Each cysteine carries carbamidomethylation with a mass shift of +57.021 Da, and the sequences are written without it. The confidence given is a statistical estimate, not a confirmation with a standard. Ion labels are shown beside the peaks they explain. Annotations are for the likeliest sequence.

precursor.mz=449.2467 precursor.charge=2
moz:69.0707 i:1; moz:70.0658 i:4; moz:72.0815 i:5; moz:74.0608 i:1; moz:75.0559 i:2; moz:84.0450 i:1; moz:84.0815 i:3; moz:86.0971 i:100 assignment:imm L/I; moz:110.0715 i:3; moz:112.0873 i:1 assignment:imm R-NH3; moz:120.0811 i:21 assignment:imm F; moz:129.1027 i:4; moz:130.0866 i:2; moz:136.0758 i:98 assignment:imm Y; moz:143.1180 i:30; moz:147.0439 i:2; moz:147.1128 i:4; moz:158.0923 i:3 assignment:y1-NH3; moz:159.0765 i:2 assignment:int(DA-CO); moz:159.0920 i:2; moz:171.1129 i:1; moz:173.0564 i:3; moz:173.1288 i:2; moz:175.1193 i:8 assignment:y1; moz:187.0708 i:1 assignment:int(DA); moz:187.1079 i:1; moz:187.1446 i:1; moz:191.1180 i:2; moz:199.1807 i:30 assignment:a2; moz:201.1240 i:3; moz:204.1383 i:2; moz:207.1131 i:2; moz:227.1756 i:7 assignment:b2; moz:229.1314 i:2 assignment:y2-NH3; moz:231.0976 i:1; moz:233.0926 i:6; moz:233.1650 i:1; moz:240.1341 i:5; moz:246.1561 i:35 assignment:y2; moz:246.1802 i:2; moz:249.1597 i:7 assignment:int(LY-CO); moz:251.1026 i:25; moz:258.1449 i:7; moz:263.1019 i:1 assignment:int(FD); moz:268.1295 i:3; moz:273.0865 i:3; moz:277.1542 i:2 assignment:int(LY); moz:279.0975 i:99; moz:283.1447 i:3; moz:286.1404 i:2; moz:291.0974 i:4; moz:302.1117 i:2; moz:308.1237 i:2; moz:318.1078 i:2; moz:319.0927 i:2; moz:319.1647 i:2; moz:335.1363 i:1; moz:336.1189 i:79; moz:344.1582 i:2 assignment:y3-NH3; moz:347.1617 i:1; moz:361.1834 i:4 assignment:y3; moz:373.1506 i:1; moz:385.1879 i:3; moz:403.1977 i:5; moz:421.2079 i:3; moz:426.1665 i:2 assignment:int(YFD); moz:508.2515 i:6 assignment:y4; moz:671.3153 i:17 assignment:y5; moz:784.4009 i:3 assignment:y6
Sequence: LLYFDAR
Probability: 99%
Mods: none
Molecular formula: C43H64N10O11
Precursor mass error: +3.6 ppm
Backbone bonds with an ion: 6 of 6
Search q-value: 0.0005
From protein: Glutathione S-transferase 4 (gst-4, Q21355)
Position in protein: 6-12

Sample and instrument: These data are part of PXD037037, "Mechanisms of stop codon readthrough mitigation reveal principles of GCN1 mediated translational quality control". Species listed for the study: Caenorhabditis elegans and Homo sapiens. Digestion: trypsin. Fragmentation: HCD; instrument: Q Exactive HF.